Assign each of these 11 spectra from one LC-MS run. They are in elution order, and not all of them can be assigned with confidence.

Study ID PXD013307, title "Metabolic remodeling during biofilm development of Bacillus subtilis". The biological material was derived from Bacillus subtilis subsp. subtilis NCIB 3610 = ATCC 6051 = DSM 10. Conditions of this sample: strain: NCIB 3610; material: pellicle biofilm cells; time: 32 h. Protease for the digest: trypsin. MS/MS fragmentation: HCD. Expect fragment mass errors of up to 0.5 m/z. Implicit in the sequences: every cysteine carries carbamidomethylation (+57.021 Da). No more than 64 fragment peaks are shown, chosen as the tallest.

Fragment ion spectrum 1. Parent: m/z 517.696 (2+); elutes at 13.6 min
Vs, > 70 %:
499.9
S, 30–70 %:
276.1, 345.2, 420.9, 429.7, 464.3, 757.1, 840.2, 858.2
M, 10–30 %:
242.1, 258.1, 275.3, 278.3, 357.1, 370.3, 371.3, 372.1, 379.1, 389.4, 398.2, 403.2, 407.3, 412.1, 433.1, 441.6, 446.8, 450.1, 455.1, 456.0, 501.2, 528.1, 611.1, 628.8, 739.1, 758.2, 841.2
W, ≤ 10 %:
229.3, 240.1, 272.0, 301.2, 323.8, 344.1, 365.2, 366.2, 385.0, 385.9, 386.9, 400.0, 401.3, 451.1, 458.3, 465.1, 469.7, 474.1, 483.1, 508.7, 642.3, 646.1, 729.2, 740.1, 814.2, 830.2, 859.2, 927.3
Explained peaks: 278.3 y3; 276.1 b2; 528.1 b4; 757.1 b6; 858.2 b7; 429.7 b7++; 258.1 b2-H2O; 611.1 b5-H2O; 739.1 b6-H2O; 840.2 b7-H2O; 927.3 b8-H2O; 729.2 a6; 830.2 a7; 508.7 precursor-H2O++; 758.2 b6 iso1; 859.2 b7 iso1
Interpretation: DCDHTQTSA
Assignment confidence: toss-up, 60%
Alternative assignments: -

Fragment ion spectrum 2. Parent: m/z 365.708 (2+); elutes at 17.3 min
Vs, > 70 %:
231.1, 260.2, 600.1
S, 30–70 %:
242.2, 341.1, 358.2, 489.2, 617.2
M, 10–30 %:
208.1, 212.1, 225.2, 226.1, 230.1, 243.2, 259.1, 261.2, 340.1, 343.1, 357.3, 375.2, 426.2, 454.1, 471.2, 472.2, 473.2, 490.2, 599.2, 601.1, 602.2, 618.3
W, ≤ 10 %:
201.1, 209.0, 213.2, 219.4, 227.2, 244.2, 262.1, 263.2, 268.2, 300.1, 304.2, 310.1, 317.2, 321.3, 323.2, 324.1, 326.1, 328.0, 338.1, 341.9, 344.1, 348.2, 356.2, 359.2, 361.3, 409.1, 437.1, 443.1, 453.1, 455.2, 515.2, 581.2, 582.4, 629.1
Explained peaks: no assignments
Interpretation: no peptide assigned

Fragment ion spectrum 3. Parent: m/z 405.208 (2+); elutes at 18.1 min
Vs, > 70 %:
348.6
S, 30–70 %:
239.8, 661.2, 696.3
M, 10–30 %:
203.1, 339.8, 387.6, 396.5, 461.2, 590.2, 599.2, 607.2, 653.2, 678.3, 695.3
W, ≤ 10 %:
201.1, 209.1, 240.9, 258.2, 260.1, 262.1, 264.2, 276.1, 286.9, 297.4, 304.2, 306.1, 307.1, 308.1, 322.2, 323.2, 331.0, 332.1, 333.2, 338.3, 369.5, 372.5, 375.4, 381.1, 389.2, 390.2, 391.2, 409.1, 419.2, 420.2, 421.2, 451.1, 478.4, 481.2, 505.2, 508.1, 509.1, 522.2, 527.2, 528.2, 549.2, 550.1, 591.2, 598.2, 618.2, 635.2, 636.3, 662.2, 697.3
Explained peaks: 262.1 y2; 391.2 y3; 549.2 y5; 696.3 y6; 348.6 y6++; 419.2 b4; 678.3 y6-H2O; 339.8 y6-H2O++; 396.5 precursor-H2O++; 697.3 y6 iso1
Interpretation: LFSAEKD
Assignment confidence: likely, 65%
Alternative assignments: -

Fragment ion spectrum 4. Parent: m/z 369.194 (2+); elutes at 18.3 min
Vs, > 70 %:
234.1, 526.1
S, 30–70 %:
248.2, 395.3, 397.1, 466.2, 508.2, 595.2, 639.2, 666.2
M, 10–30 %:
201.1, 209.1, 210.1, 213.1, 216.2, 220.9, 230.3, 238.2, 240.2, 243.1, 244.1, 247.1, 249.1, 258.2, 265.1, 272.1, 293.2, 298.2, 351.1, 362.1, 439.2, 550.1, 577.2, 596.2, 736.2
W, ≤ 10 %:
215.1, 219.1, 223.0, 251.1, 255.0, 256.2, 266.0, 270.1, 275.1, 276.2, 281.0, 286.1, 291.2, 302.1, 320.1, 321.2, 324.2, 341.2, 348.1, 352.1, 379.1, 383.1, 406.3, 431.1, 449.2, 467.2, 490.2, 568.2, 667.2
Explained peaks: 248.2 y2; 395.3 y3; 466.2 y4; 234.1 y4++; 595.2 y5; 298.2 y5++; 666.2 y6; 272.1 b3; 490.2 b5; 449.2 y4-NH3; 467.2 y4 iso1; 596.2 y5 iso1; 667.2 y6 iso1
Interpretation: AAEAFTK
Assignment confidence: likely, 80%
Alternative assignments: -

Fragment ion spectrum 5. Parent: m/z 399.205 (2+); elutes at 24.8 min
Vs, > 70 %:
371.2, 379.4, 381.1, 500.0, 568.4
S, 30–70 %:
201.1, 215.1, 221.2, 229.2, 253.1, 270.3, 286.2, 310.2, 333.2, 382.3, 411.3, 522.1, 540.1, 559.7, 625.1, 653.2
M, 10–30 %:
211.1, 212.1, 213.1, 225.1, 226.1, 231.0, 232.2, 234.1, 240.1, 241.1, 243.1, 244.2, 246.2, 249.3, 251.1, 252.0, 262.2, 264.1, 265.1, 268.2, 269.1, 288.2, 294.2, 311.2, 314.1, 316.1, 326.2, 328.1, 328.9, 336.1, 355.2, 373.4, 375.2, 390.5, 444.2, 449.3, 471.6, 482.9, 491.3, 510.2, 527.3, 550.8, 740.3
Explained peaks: no assignments
Interpretation: no peptide assigned

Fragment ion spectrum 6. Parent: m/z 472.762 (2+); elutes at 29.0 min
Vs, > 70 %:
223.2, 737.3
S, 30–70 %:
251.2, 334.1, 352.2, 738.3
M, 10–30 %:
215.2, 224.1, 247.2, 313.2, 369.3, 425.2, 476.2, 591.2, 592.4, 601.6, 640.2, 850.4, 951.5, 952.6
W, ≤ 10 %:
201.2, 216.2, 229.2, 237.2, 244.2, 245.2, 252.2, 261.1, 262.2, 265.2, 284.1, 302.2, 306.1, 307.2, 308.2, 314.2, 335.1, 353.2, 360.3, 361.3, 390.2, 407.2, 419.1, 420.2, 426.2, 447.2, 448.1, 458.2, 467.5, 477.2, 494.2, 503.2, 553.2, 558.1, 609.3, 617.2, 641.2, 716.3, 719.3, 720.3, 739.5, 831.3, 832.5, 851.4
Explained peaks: 390.2 y3; 503.2 y4; 617.2 y5; 716.3 y6; 229.2 b2; 425.2 b4-NH3; 201.2 a2
Interpretation: LDVNLSQR
Assignment confidence: likely, 75%
Alternative assignments: -

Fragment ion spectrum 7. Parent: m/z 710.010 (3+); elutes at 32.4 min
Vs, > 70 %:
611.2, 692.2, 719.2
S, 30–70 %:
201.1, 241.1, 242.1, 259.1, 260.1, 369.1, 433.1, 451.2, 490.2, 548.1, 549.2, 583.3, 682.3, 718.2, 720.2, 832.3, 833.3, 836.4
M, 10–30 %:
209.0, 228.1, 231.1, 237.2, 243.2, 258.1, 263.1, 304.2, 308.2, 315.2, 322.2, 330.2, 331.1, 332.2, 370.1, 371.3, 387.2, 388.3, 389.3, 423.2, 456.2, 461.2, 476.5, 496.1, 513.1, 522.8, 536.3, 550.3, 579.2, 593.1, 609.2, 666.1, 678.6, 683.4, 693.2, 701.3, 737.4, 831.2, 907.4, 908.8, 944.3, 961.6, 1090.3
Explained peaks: no assignments
Interpretation: unidentified

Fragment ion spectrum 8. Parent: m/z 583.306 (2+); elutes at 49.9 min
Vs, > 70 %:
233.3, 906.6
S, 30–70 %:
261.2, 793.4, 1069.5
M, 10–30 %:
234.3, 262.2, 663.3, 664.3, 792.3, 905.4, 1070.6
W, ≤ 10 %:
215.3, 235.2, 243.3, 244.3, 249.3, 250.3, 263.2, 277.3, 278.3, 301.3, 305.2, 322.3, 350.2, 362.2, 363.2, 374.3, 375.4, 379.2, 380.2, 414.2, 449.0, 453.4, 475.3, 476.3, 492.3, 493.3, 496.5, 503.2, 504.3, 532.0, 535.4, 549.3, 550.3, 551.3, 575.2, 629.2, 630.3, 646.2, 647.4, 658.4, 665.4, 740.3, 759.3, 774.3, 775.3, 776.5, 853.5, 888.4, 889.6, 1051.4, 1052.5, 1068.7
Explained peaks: no assignments
Interpretation: none found

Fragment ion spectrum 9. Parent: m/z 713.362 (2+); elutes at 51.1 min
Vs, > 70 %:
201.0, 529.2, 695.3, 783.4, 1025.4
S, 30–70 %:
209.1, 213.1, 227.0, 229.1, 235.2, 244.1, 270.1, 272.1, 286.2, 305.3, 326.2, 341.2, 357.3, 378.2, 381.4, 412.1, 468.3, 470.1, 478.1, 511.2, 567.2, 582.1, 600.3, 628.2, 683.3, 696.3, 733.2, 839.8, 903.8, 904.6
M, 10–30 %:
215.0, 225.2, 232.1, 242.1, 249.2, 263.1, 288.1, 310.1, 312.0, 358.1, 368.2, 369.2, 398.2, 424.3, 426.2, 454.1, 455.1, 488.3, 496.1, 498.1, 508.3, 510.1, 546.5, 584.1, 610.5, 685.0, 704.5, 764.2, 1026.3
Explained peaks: no assignments
Interpretation: unknown

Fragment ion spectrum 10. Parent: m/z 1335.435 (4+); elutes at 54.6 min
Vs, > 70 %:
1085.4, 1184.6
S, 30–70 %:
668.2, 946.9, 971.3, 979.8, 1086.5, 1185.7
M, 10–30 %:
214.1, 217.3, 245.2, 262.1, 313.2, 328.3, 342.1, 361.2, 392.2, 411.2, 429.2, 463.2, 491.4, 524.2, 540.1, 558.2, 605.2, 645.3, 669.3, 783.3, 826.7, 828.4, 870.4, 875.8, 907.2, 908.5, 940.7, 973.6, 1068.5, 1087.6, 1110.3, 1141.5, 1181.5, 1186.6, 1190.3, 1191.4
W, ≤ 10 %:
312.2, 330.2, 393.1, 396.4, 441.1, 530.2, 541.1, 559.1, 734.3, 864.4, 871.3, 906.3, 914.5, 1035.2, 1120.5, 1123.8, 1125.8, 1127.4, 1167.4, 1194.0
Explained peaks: no assignments
Interpretation: not identified

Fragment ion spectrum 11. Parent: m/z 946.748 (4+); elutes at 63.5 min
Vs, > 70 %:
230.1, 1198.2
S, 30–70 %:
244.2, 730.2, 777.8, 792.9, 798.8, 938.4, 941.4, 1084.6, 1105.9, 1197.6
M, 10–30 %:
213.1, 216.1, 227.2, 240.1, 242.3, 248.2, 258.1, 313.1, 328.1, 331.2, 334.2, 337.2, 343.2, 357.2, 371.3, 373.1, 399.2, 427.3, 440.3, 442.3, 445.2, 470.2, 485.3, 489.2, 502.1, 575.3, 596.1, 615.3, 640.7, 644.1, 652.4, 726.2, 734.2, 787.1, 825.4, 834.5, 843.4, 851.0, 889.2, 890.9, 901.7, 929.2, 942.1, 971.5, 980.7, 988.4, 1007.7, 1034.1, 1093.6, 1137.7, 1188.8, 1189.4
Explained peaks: 248.2 y2; 825.4 y7; 938.4 y8; 1137.7 y10; 971.5 y17++; 980.7 y26+++; 1105.9 y29+++; 258.1 b3; 371.3 b4; 470.2 b5; 1188.8 b21++; 240.1 b3-H2O; 230.1 a3; 442.3 a5
Interpretation: IGSLVSQCMKEPVQDVAIQYEGTIAKLETSFITK
Assignment confidence: very likely, 90%
Alternative assignments: -
Intensity explained: 24%
Backbone bonds with an ion: 10 of 33